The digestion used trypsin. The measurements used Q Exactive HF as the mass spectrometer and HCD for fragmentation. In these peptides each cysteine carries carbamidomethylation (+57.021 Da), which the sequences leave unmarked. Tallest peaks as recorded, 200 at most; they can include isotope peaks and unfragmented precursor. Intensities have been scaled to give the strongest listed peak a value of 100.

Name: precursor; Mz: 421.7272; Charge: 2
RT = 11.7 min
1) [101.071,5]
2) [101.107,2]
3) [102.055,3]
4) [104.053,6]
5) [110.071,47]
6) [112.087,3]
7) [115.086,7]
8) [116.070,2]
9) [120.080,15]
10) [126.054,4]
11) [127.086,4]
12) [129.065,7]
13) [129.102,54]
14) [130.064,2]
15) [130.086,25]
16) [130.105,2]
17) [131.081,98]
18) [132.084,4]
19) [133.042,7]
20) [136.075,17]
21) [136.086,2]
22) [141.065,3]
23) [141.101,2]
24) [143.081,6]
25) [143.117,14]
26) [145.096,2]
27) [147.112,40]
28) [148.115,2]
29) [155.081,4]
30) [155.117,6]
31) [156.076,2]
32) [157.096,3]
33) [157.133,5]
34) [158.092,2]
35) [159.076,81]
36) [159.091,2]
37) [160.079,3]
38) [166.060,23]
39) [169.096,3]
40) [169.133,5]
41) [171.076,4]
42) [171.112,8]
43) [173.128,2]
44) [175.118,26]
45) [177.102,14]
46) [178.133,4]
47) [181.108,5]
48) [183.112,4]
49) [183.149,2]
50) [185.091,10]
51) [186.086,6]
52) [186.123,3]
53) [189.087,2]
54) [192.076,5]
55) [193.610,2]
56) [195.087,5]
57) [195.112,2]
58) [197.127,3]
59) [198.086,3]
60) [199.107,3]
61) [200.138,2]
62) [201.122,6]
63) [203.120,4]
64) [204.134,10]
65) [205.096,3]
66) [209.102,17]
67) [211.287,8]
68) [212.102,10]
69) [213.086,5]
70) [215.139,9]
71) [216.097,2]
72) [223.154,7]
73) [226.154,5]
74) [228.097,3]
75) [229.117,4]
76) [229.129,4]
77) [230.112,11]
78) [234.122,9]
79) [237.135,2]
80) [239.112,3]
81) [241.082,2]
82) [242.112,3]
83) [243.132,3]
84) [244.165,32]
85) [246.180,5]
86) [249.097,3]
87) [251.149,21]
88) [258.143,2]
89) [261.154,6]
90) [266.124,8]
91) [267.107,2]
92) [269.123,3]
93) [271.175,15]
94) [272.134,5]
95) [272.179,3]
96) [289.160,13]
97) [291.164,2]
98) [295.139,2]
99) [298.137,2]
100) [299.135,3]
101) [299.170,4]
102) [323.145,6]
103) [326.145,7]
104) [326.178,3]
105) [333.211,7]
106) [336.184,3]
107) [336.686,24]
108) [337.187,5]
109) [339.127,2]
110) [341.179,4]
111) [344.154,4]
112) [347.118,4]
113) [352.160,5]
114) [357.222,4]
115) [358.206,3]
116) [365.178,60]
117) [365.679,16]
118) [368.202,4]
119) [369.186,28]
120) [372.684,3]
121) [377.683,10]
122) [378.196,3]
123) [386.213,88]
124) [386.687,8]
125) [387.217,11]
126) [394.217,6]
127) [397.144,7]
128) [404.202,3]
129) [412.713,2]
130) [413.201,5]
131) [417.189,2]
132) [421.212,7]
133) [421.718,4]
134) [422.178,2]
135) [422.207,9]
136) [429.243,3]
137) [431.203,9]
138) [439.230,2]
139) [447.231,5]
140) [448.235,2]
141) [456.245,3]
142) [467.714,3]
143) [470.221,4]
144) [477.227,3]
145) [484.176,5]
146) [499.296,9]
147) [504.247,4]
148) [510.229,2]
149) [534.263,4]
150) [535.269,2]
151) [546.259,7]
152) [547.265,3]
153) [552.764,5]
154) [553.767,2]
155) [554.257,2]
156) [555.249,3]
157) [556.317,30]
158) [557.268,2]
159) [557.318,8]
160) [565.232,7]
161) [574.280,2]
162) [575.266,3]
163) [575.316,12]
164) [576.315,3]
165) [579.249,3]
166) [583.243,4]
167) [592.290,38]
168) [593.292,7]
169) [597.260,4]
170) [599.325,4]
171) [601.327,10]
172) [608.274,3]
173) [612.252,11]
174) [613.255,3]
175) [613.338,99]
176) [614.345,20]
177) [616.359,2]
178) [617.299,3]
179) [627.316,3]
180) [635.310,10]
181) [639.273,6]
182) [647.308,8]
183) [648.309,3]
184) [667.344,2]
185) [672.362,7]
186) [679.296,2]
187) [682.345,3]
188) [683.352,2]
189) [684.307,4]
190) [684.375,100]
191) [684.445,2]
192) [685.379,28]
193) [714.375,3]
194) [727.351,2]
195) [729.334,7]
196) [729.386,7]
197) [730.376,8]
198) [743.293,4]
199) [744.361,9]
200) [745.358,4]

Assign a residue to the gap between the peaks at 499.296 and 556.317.
Measured gap 57.021 versus residue mass 57.021: a match to glycine (G).

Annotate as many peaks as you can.
101.071 int(AG-CO)
112.087 imm. R-NH3
115.086 int(AA-CO)
129.065 int(AG)
131.081 a2
132.084 a2 13C
141.065 b2-H2O
143.081 int(AA)
143.117 int(GI-CO)
158.092 y1-NH3
159.076 b2
160.079 b2 13C
171.112 int(GI)
175.118 y1
186.086 int(AGG)
212.102 b3-H2O
230.112 b3
269.123 b4-H2O
272.134 y2-NH3
289.160 y2
299.170 int(AGGI)
326.145 b5-H2O
344.154 b5
368.202 y3-H2O
369.186 y3-NH3
386.213 y3
387.217 y3 13C
439.230 b6-H2O
499.296 y4
556.317 y5
557.318 y5 13C
613.338 y6
614.345 y6 13C
667.344 y7-NH3
684.375 y7
685.379 y7 13C

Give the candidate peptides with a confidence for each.
SAAGGIPNR
Confidence in the match: 99%

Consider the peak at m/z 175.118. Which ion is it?
The peak at m/z 175.118 is the ion y1, which here means the last residue (R), charge 1+.

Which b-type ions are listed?
b2, b3 and b5.

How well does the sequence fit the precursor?
Since the calculated m/z is 421.7276, the error works out to -0.9 ppm.